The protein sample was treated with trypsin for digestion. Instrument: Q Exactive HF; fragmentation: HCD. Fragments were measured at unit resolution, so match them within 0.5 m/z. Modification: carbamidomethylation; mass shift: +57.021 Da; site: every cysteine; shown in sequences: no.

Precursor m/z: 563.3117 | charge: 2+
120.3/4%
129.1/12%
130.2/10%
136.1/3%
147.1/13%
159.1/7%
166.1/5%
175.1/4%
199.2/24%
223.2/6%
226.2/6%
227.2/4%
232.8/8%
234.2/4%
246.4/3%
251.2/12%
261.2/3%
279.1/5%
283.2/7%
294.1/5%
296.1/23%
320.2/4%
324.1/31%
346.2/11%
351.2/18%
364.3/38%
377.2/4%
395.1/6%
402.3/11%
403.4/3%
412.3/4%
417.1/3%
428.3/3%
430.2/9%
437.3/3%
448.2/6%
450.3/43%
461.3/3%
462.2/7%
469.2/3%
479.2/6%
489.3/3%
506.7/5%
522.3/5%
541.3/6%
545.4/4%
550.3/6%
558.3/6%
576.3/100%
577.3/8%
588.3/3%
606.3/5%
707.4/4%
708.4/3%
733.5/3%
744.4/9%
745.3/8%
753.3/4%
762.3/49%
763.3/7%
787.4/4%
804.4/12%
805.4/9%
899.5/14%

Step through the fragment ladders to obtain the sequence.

The neutral mass of the precursor (m/z 563.3117, 2+) is 1124.609 Da.

y series from the C-terminal end, starting value H2O + H+ (19.018):
y1 147.1: +128.1 = K/Q
y2 294.1: +147.0 = F
y3 351.2: +57.1 = G
y4 479.2: +128.0 = K/Q
y5 576.3: +97.1 = P
y6 762.3: +186.0 = W
y7 899.5: +137.2 = H
From: last y ion; to: whole peptide (MH+); difference: 226.1 = a gap that could be E + P, or L/I + L/I

b series from the N-terminal end, starting value H+ (1.007):
b2 227.2: +226.2 = a gap that could be E + P, or L/I + L/I
b3 364.3: +137.1 = H
b4 550.3: +186.0 = W

So far the sequence reads <226.2>HWP(K/Q)GF(K/Q), with masses in place of the unread parts.

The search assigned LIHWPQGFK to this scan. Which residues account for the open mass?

The gap of 226.2 is LI, calculated 226.168.
Peptide mass: 1124.613 Da (calculated).

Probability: 99%
Ion assignments: y1 147.1, y2 294.1, y3 351.2, y4 479.2, y5 576.3, y6 762.3, y7 899.5, y7(2+) 450.3, y8(2+) 506.7, b2 227.2, b3 364.3, b4 550.3, b5(2+) 324.1, y1-H2O 129.1, y4-H2O 461.3, y4-NH3 462.2, y5-H2O 558.3, y6-H2O 744.4, b3-H2O 346.2, a2 199.2, a4 522.3, a7 804.4, W immonium 159.1, y5 isotope 577.3, y6 isotope 763.3